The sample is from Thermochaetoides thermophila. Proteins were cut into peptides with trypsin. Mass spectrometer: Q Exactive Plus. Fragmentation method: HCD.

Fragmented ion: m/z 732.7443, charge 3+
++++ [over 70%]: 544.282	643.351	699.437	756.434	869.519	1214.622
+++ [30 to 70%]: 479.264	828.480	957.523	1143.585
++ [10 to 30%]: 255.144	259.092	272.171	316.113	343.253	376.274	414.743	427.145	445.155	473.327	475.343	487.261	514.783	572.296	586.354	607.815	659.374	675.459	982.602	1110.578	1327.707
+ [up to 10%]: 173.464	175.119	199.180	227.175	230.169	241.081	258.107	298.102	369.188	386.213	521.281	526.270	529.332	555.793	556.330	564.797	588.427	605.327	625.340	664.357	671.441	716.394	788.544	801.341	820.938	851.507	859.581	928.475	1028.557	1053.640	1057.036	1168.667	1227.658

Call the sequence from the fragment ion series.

Given a precursor m/z of 732.7443 and a charge of 3+, the neutral mass equals 2195.211 Da.

The y series goes from the C-terminus, and its starting value is water plus a proton (19.018):
y1 175.119: +156.101 = R
y2 272.171: +97.052 = P
y3 386.213: +114.042 = N
y4 487.261: +101.048 = T
y5 544.282: +57.021 = G
y6 643.351: +99.069 = V
y7 756.434: +113.083 = L/I
y8 869.519: +113.085 = L/I
y9 982.602: +113.083 = L/I
y10 1053.640: +71.038 = A
y11 1168.667: +115.027 = D
From the final y ion to the whole peptide (MH+): 1027.55 = residues left unassigned

b ladder, read from the N-terminal end, beginning with a proton (1.007):
b1 343.253: +342.246 = L/I with the terminal +229.16
b2 529.332: +186.079 = W
b3 586.354: +57.022 = G
b4 699.437: +113.083 = L/I
b5 828.480: +129.043 = E
b6 957.523: +129.043 = E
b7 1028.557: +71.034 = A
b8 1143.585: +115.028 = D
b9 1214.622: +71.037 = A
b10 1327.707: +113.085 = L/I

(+229.16)-IWGIEEADAILLVGTNPR, calculated mass 2195.215 Da, is the peptide that was matched. These steps cannot tell L from I.

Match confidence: 99%
Fragment assignments: 175.119 [y1], 199.180 [internal-IL-CO], 227.175 [internal-IL], 230.169 [cleaved tag], 241.081 [internal-EE-H2O], 255.144 [y2-NH3], 258.107 [internal-ADA], 259.092 [internal-EE], 272.171 [y2], 298.102 [internal-EAD-H2O], 316.113 [internal-EAD], 343.253 [b1], 369.188 [y3-NH3], 386.213 [y3], 445.155 [internal-EEAD], 487.261 [y4], 526.270 [y5-H2O], 529.332 [b2], 544.282 [y5], 586.354 [b3], 625.340 [y6-H2O], 643.351 [y6], 671.441 [a4], 699.437 [b4], 756.434 [y7], 828.480 [b5], 851.507 [y8-H2O], 869.519 [y8], 957.523 [b6], 982.602 [y9], 1028.557 [b7], 1053.640 [y10], 1143.585 [b8], 1168.667 [y11], 1214.622 [b9], 1327.707 [b10]